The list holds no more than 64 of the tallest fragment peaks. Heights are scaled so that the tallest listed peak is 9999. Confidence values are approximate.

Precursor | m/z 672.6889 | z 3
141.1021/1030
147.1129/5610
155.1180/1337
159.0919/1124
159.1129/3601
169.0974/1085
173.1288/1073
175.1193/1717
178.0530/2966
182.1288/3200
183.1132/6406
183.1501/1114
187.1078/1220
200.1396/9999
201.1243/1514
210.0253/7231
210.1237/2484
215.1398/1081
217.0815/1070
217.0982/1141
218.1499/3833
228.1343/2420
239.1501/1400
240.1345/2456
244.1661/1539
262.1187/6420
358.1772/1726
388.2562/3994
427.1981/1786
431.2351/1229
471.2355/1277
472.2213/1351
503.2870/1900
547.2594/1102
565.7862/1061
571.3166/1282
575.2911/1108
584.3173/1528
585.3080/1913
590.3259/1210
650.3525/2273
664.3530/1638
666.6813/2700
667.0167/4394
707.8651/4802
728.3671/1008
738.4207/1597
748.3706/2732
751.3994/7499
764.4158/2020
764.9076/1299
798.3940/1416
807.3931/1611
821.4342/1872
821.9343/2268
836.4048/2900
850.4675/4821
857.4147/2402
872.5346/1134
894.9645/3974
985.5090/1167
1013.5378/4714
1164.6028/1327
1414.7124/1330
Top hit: QVFNISGEKYVTFDGLAK
Certainty: 0.99
Share of listed intensity explained: 59%
Precursor neutral mass: 2015.045 Da
Residues the ladder does not order: Q1-V2, N4-I5, G7-E8, G15-L16
Labelled peaks: 147.1129 y1, 218.1499 y2, 388.2562 y4, 503.2870 y5, 650.3525 y6, 751.3994 y7, 850.4675 y8, 1013.5378 y9, 571.3166 y10++, 664.3530 y12++, 1414.7124 y13, 707.8651 y13++, 821.4342 y15++, 894.9645 y16++, 228.1343 b2, 201.1243 y2-NH3, 210.1237 b2-H2O, 358.1772 b3-NH3, 471.2355 b4-H2O, 472.2213 b4-NH3, 584.3173 b5-H2O, 585.3080 b5-NH3, 728.3671 b7-H2O, 857.4147 b8-H2O, 985.5090 b9-H2O, 200.1396 a2, 666.6813 precursor-H2O+++, 667.0167 precursor-NH3+++, 262.1187 internal FN, 821.9343 y15++ isotope

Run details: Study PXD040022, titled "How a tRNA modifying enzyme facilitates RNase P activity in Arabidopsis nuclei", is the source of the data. Organism: Nicotiana benthamiana. The sample: material: leaves; extract: immunoprecipitation. Enzymatic digestion was performed using trypsin. Tandem mass spectra were obtained on Q Exactive.